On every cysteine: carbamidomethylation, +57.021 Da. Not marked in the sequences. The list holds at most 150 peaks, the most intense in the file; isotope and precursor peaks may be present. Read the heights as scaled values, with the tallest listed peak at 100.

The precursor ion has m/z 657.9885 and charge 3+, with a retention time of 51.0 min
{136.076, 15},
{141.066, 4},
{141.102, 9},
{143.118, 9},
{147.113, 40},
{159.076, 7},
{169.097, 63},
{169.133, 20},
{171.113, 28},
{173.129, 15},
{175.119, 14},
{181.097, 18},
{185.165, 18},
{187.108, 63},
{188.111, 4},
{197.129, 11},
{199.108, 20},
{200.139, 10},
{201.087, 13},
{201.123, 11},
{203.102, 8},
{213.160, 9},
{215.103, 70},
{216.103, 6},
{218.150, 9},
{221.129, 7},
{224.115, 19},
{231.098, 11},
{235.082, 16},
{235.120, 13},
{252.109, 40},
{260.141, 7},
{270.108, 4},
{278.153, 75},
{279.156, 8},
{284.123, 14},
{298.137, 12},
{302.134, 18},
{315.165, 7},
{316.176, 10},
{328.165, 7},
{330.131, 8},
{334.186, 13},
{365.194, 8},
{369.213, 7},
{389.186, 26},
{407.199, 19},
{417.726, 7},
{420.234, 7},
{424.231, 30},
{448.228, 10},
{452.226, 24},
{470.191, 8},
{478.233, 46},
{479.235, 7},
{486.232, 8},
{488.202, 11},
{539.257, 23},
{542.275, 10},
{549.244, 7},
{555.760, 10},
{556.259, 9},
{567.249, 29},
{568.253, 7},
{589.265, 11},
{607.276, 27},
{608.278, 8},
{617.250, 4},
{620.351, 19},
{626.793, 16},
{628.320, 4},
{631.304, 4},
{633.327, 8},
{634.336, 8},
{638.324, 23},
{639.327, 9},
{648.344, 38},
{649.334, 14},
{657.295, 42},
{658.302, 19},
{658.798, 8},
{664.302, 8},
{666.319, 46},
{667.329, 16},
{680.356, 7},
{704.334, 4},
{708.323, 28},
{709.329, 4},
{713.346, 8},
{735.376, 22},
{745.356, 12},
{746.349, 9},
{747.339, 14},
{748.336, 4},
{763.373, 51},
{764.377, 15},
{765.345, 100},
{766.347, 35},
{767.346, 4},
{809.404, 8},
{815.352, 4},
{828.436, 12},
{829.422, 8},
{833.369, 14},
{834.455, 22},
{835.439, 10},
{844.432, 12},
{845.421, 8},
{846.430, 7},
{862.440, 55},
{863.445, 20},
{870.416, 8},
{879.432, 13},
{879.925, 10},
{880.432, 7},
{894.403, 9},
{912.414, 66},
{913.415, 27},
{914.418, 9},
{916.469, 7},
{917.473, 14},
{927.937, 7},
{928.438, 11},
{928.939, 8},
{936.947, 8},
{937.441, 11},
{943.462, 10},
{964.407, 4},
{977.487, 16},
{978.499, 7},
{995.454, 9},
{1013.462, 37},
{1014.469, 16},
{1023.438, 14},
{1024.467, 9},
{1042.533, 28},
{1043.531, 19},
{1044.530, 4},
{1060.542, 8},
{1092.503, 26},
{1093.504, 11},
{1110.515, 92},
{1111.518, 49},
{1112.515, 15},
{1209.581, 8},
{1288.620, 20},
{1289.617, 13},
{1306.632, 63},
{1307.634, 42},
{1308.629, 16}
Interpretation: VDSINHPVPTFGTEAEMK
Confidence: 99%
Modified residues: none
Bond coverage: 15 of 17
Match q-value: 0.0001
Species: Dreissena polymorpha
Observed mass: 1970.944 Da
Peaks accounted for:
765.345,y7
1110.515,y10
278.153,y2
215.103,b2
912.414,y8
187.108,a2
1306.632,y12
862.440,b8
763.373,b7
1111.518,y10 iso1
666.319,b6
478.233,y4
1307.634,y12 iso1
252.109,internal NH
147.113,y1
1013.462,y9
766.347,y7 iso1
1042.533,b10-H2O
171.113,internal PT-CO
708.323,y6
913.415,y8 iso1
607.276,y5
389.186,y3-H2O
1092.503,y10-H2O
452.226,internal SINH
638.324,a6
735.376,a7
199.108,internal PT
169.133,internal PV-CO
863.445,b8 iso1
1288.620,y12-H2O
407.199,y3
224.115,internal NH-CO
1043.531,b10-H2O iso1
302.134,b3
181.097,internal PT-H2O
1308.629,y12 iso2
1014.469,y9 iso1
667.329,b6 iso1
764.377,b7 iso1
1112.515,y10 iso2
173.129,internal SI-CO
284.123,b3-H2O
747.339,y7-H2O
334.186,internal HPV
1289.617,y12-H2O iso1
201.087,internal EA
879.432,y16++
235.120,internal HP
745.356,b7-H2O
844.432,b8-H2O
589.265,y5-H2O
197.129,internal PV
937.441,y17++ iso1
201.123,internal SI
1093.504,y10-H2O iso1
928.438,y17-NH3++
231.098,internal TE
448.228,internal NHPV
555.760,y10++
556.259,y10++ iso1
914.418,y8 iso2
995.454,y9-H2O
894.403,y8-H2O
639.327,a6 iso1
746.349,b7-NH3
1209.581,y11
279.156,y2 iso1
365.194,internal INH
203.102,internal TE-CO
928.939,y17-NH3++ iso1
608.278,y5 iso1
870.416,y16-H2O++
713.346,y13-H2O++
330.131,internal EAE
1060.542,b10
845.421,b8-NH3
936.947,y17++
927.937,y17-H2O++
260.141,y2-H2O
315.165,internal SIN
846.430,b8-NH3 iso1
159.076,internal GT
479.235,y4 iso1
216.103,b2 iso1
188.111,a2 iso1
748.336,y7-H2O iso1
767.346,y7 iso2
1044.530,b10-H2O iso2
709.329,y6 iso1
141.066,internal GT-H2O

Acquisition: Sample species: Dreissena polymorpha. The digestion used trypsin. Spectra from Q Exactive HF.